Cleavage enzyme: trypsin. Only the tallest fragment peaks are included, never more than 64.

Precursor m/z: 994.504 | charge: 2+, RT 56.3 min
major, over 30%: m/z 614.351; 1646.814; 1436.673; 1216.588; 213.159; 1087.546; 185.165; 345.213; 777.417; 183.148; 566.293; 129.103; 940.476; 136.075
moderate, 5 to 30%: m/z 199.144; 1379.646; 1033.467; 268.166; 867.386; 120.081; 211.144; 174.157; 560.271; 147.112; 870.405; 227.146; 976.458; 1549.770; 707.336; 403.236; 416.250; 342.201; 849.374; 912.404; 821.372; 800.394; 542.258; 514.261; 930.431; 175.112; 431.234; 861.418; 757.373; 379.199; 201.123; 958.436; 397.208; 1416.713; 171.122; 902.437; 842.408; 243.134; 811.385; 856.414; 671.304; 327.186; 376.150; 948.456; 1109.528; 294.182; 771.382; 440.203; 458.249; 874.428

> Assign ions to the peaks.
y1 +K at 147.112 | y3 +PT at 345.213 | y4 +A at 416.250 | y6 +PT at 614.351 | y7 +Y at 777.417 | y8 +Y at 940.476 | y9 +F at 1087.546 | y10 +E at 1216.588 | y11 +Y at 1379.646 | y12 +G at 1436.673 | y13 +L at 1549.770 | y14 +P at 1646.814 | b2 +VL at 213.159 | b3 +E at 342.201 | y1-H2O at 129.103 | a2 at 185.165 | internal PL-CO at 183.148 | internal PL at 211.144 | internal LE at 243.134 | internal PLG at 268.166 | internal EPLG at 397.208 | internal PLGYE at 560.271 | internal PLGYEF at 707.336 | imm(F) at 120.081 | imm(Y) at 136.075

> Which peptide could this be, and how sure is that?
1. VLEPLGYEFYYPTAPTK 0.99

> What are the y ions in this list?
y1, y3, y4, y6, y7, y8, y9, y10, y11, y12, y13 and y14.